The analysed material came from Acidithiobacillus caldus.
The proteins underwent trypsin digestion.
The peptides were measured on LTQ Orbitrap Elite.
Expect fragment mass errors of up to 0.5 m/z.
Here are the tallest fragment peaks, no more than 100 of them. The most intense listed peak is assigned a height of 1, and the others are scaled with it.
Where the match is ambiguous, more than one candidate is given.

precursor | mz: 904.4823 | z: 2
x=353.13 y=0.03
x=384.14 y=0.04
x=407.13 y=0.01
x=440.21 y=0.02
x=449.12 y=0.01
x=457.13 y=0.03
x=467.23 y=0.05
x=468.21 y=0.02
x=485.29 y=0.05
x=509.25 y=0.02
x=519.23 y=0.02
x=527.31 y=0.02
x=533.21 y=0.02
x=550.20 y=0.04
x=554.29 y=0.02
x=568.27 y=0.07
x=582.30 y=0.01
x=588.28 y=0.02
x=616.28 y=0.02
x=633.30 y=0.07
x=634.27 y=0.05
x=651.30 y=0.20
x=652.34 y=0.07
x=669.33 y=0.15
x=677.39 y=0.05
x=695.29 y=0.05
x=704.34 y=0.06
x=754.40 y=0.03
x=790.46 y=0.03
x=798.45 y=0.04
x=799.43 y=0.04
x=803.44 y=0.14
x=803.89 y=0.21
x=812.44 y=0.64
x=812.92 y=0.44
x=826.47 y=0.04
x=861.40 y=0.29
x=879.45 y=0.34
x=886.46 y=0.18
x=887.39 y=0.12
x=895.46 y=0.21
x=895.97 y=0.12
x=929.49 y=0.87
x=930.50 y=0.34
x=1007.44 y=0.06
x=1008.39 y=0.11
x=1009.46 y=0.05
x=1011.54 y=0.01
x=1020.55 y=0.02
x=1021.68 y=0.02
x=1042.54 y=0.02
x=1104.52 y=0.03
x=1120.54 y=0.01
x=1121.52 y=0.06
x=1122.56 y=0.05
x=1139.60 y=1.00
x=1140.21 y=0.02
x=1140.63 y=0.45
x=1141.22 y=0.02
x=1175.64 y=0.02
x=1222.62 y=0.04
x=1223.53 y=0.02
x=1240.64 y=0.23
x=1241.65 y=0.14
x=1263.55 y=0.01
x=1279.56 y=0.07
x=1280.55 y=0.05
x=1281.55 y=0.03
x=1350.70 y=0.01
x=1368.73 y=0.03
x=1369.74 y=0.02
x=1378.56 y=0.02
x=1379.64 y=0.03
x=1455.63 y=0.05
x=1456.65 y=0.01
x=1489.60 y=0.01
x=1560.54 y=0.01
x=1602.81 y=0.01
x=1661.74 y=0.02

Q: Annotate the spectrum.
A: 633.30 y6; 704.34 y7; 929.49 y10; 1139.60 y12; 1240.64 y13; 1368.73 y14; 1455.63 y15; 812.44 y17^2; 353.13 b4; 440.21 b5; 568.27 b6; 669.33 b7; 879.45 b9; 1104.52 b12; 616.28 y6-NH3; 1121.52 y12-H2O; 1222.62 y13-H2O; 803.44 y17-H2O^2; 550.20 b6-H2O; 651.30 b7-H2O; 861.40 b9-H2O; 895.46 precursor-H2O^2; 930.50 y10 M+1; 1223.53 y13-H2O M+1; 1241.65 y13 M+1; 1369.74 y14 M+1; 1456.65 y15 M+1

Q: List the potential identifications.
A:
* PSPASQTPIPGAANSLATK (prob. 0.99)

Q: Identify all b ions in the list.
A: b4, b5, b6, b7, b9 and b12.

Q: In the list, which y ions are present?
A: y6, y7, y10, y12, y13, y14, y15 and y17.

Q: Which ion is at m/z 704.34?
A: Assignment for m/z 704.34: y7, i.e. the last 7 residues (ANSLATK), charge 1+.

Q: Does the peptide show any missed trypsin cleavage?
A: The peptide contains none.